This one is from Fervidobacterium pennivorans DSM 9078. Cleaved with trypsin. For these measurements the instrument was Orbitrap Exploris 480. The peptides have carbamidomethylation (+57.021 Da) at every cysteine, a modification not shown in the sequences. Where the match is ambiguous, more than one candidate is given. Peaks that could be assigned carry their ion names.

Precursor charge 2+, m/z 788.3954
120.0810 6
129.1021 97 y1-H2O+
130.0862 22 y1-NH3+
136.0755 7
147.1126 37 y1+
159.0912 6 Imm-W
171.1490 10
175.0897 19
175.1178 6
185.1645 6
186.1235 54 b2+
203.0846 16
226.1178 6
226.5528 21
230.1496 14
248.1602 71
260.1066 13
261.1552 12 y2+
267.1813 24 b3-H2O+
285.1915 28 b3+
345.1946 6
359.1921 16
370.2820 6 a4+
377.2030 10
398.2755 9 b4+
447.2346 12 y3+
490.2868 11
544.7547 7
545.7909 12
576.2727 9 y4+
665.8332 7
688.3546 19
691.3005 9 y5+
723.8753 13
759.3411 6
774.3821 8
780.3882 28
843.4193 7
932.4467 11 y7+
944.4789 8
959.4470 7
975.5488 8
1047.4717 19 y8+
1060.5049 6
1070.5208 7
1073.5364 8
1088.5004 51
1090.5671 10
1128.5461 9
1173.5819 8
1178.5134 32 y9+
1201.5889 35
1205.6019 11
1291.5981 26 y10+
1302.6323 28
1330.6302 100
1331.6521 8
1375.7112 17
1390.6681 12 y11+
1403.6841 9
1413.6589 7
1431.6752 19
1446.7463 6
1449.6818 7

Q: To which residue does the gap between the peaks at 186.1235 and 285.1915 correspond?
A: For a gap of 99.0680, the match is valine (V), with residue mass 99.0684.

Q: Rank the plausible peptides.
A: GKVIMDLQDEWNK, probability 99%

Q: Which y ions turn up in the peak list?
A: y1, y2, y3, y4, y5, y7, y8, y9, y10 and y11.

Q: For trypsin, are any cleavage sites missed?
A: Total missed: 1 (after K2).